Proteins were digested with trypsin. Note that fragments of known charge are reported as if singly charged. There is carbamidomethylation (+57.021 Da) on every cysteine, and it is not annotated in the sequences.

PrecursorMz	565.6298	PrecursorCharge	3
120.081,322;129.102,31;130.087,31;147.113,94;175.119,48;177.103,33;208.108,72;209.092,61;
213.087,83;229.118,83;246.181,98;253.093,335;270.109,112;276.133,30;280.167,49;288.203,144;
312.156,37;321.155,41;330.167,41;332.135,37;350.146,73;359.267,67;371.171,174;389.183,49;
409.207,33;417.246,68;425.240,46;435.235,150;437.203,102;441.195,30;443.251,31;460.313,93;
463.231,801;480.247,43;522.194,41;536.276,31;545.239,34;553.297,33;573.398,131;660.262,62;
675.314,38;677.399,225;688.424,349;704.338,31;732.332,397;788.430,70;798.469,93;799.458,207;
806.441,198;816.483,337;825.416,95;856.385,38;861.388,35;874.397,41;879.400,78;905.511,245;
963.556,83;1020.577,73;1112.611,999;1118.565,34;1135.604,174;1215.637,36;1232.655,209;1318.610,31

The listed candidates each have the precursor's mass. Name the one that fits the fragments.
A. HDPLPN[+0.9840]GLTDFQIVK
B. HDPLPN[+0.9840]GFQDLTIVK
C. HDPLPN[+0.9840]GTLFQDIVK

B; HDPLPN[+0.9840]GFQDLTIVK. b and y ions matched in the spectrum: 12 for A, 17 for B and 12 for C.

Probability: 98%
Annotated peaks: imm(F) 120.081, y1-H2O 129.102, y1-NH3 130.087, y1 147.113, int(DP) 213.087, int(DL) 229.118, y2 246.181, b2 253.093, int(PN[+0.9840]G) 270.109, int(FQ) 276.133, int(DLT-H2O) 312.156, int(DLT) 330.167, b3-H2O 332.135, b3 350.146, y3 359.267, a4 435.235, int(DLTI) 443.251, y4 460.313, b4 463.231, int(PLPN[+0.9840]G) 480.247, int(PN[+0.9840]GFQ) 545.239, y5 573.398, int(PN[+0.9840]GFQD) 660.262, b6 675.314, y6 688.424, a7 704.338, b7 732.332, y7-H2O 798.469, y7-NH3 799.458, y7 816.483, b8-H2O 861.388, b8 879.400, y8 963.556, y9 1020.577, y10-NH3 1118.565, y10 1135.604, y11-NH3 1215.637, y11 1232.655, b12-H2O 1318.610